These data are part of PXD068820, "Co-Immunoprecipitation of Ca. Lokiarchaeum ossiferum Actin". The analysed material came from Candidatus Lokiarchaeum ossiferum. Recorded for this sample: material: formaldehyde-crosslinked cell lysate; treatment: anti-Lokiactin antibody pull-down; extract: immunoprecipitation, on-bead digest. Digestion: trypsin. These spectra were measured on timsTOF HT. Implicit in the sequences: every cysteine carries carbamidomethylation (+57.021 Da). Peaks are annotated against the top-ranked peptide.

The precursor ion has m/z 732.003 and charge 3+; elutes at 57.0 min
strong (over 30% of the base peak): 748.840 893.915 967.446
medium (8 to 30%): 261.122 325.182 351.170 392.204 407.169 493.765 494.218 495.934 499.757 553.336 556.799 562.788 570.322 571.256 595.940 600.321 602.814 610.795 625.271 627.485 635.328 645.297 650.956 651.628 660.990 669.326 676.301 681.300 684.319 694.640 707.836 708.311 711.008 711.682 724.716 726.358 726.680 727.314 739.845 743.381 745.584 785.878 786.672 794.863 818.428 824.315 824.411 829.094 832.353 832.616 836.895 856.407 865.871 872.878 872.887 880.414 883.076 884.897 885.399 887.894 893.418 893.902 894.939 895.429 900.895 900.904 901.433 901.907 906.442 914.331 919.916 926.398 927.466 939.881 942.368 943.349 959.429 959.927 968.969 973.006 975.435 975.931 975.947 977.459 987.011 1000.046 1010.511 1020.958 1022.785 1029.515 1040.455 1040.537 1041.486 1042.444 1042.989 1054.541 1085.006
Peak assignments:
959.927 b16^2+
625.271 y5
901.907 y15^2+
975.931 y16^2+ iso1
893.418 b8-H2O
1010.511 b9
494.218 y4
392.204 b3
570.322 b5-H2O
942.368 y7
975.435 y16^2+
Best match: LMFPVEHGVIEDW[+15.9949]MAM[+15.9949]EK (confidence 25%); else LMFPVEHGVIEDWM[+15.9949]AM[+15.9949]EK (confidence 10%); else LMFPVEHGVIEDW[+15.9949]M[+15.9949]AMEK (confidence 5%); else other (confidence 60%)
Precursor neutral mass: 2192.987 Da